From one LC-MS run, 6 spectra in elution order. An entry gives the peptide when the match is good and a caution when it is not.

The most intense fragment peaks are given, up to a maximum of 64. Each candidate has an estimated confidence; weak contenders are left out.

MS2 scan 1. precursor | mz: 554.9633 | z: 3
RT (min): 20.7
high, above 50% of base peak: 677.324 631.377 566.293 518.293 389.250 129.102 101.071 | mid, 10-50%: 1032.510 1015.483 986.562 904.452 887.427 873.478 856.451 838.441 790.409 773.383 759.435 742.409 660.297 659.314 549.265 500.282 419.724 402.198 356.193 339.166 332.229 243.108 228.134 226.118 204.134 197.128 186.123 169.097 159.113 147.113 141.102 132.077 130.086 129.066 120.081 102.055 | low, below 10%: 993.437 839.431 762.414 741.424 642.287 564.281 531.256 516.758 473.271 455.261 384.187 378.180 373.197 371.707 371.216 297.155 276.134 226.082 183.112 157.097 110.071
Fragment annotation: y1 +K = 147.113, y2 +K(cam) = 332.229, y3 +G = 389.250, y4 +E = 518.293, y5 +L = 631.377, y6 +Q = 759.435, y7 +N = 873.478, y8 +L = 986.562, b2 +KG = 186.123, b4 +TD = 402.198, b5 +F = 549.265, b6 +Q = 677.324, b6++ = 339.166, b7 +L = 790.409, b8 +N = 904.452, b9 +Q = 1032.510, b9++ = 516.758, y1-H2O = 129.102, y1-NH3 = 130.086, y4-H2O = 500.282, y6-H2O = 741.424, y6-NH3 = 742.409, y6-H2O++ = 371.216, y6-NH3++ = 371.707, y7-NH3 = 856.451, b2-NH3 = 169.097, b4-H2O = 384.187, b5-H2O = 531.256, b6-H2O = 659.314, b6-NH3 = 660.297, b7-NH3 = 773.383, b8-NH3 = 887.427, b9-NH3 = 1015.483, a7 = 762.414, internal-LN = 228.134, internal-NQ = 243.108, internal-FQ = 276.134, internal-QLN = 356.193, immonium Q = 101.071, immonium E = 102.055, immonium F = 120.081
Best match: KGTDFQLNQLEGK(cam)K
ID confidence: 70%

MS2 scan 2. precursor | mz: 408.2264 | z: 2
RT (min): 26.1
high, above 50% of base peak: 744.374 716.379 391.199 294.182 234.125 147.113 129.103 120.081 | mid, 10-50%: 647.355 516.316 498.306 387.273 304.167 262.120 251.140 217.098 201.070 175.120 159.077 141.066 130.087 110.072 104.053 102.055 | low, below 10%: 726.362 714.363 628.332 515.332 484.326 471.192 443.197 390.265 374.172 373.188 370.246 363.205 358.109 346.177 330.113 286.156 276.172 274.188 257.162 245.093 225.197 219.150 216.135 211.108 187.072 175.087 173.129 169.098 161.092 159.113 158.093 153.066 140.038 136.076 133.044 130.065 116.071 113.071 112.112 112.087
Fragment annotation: y1 +R = 175.120, y2 +V = 274.188, y3 +L = 387.273, y4 +E = 516.316, y5 +M = 647.355, y6 +S(-h2o) = 716.379, b2 +VS(-h2o) = 169.098, y1-NH3 = 158.093, y2-NH3 = 257.162, y3-NH3 = 370.246, y4-H2O = 498.306, internal-S(-h2o)ME = 330.113, internal-S(-h2o)MEL = 443.197, immonium E = 102.055, immonium M = 104.053, immonium R-NH3 = 112.087
Best match: VS(-h2o)MELVR
ID confidence: 90%

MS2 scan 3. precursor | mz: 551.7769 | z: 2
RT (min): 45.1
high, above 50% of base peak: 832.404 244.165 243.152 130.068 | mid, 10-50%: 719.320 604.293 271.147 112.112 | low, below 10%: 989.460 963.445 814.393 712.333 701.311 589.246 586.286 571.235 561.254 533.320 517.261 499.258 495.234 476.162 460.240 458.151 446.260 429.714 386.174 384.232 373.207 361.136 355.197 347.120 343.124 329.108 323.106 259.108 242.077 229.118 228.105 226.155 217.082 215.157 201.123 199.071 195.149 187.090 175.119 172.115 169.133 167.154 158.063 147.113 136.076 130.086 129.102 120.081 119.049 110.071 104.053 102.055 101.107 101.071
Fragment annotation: y1 +K = 147.113, y2 +P = 244.165, y3 +E = 373.207, y4 +S = 460.240, y5 +G = 517.261, y6 +S = 604.293, y7 +D = 719.320, y8 +L = 832.404, y9 +M = 963.445, b2 +(+26)-LM = 271.147, b3 +L = 384.232, b4 +D = 499.258, b5 +S = 586.286, y1-H2O = 129.102, y1-NH3 = 130.086, y2-H2O = 226.155, y3-H2O = 355.197, y7-H2O = 701.311, y8-H2O = 814.393, b7-H2O = 712.333, a1 = 112.112, a2 = 243.152, internal-SE-H2O = 199.071, internal-LD-CO = 201.123, internal-SE = 217.082, internal-LD = 229.118, internal-DSGS = 347.120, internal-SGSE = 361.136, immonium K = 101.107, immonium E = 102.055, immonium M = 104.053
Best match: (+26)-LMLDSGSEPK
ID confidence: 75%

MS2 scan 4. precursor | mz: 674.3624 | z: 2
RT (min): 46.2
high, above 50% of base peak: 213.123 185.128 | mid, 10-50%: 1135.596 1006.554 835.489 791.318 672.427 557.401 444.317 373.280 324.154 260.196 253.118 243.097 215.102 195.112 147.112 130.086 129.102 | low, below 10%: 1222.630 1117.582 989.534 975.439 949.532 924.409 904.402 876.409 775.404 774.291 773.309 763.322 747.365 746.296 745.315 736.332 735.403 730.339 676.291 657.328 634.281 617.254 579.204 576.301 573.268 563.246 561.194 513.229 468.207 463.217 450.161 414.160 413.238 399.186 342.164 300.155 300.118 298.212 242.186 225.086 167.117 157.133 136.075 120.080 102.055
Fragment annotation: y1 +K = 147.112, y2 +I = 260.196, y3 +L = 373.280, y4 +A = 444.317, y5 +I = 557.401, y6 +D = 672.427, y7 +Y = 835.489, y8 +N = 949.532, y9 +G = 1006.554, y10 +E = 1135.596, y11 +S = 1222.630, b2 +(+26)-VS = 213.123, b3 +E = 342.164, b4 +G = 399.186, b5 +N = 513.229, b6 +Y = 676.291, b7 +D = 791.318, b8 +I = 904.402, b9 +A = 975.439, y1-H2O = 129.102, y1-NH3 = 130.086, y2-H2O = 242.186, y9-NH3 = 989.534, y10-H2O = 1117.582, b2-H2O = 195.112, b3-H2O = 324.154, b7-H2O = 773.309, b7-NH3 = 774.291, a2 = 185.128, a7 = 763.322, a8 = 876.409, internal-IAL = 298.212, internal-DIA = 300.155, internal-DIAL = 413.238, internal-GNYD = 450.161, internal-YDIA = 463.217, immonium E = 102.055, immonium Y = 136.075
Best match: (+26)-VSEGNYDIALIK
ID confidence: 85%

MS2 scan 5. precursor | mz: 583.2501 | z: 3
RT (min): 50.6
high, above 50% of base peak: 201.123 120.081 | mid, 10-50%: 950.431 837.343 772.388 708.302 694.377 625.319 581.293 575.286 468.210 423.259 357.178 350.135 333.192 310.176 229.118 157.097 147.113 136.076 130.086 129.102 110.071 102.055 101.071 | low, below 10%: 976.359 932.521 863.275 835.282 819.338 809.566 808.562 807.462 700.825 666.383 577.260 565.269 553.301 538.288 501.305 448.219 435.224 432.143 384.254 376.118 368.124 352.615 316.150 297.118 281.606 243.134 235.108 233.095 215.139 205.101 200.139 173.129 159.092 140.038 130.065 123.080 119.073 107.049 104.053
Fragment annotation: y1 +K = 147.113, y2 +Y = 310.176, y3 +I = 423.259, y4 +D = 538.288, y5 +S = 625.319, y6 +F = 772.388, b2 +DL = 229.118, b7 = 863.275, b7++ = 432.143, b8 +L = 976.359, y1-H2O = 129.102, y1-NH3 = 130.086, a2 = 201.123, a7 = 835.282, internal-EL-CO = 215.139, internal-FS = 235.108, internal-EL = 243.134, internal-SDI = 316.150, internal-FSD = 350.135, immonium E = 102.055, immonium H = 110.071, immonium F = 120.081, immonium Y = 136.076
Best match: DLISHDELFSDIYK with an iron(III) ion in place of three protons (+52.911 Da); the site is not settled
ID confidence: 90%

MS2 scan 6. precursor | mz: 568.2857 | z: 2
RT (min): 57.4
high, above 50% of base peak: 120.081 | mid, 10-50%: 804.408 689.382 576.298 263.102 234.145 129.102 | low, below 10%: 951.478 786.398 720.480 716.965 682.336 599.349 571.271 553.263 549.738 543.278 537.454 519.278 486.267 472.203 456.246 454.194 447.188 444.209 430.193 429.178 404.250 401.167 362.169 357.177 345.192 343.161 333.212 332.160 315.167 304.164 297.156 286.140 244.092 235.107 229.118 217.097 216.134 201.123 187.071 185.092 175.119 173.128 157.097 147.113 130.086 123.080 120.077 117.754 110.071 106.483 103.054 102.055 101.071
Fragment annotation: y1 +K = 147.113, y2 +S = 234.145, y3 +V = 333.212, y4 +A = 404.250, y5 +D = 519.278, y6 +G = 576.298, y7 +L = 689.382, y7++ = 345.192, y8 +D = 804.408, y9 +F = 951.478, b2 +(fo)-GV = 185.092, b3 +F = 332.160, b4 +D = 447.188, y1-H2O = 129.102, y1-NH3 = 130.086, y2-H2O = 216.134, y8-H2O = 786.398, b4-H2O = 429.178, a2 = 157.097, a3 = 304.164, internal-DA = 187.071, internal-DL-CO = 201.123, internal-DL = 229.118, internal-FD-CO = 235.107, internal-GDA = 244.092, internal-FD = 263.102, internal-DLG = 286.140, internal-GDAV = 343.161, internal-LGDA = 357.177, internal-VFD = 362.169, internal-DLGD = 401.167, immonium F = 120.081
Best match: (fo)-GVFDLGDAVSK
ID confidence: 85%

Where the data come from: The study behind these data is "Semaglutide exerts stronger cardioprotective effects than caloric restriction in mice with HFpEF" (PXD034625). Organism of origin: Mus musculus. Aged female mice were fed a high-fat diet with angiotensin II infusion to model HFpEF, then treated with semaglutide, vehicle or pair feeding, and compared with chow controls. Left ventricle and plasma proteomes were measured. Proteins from plasma digested with trypsin, peptides fractionated offline (Dionex Ultimate 3000), separated by Easy-nLC 1200 and measured on Orbitrap Exploris 480 or Q Exactive HF; DDA library runs, DIA for samples. Recorded for this sample: material: blood plasma. The proteins were cleaved with trypsin. The method of fragmentation was HCD.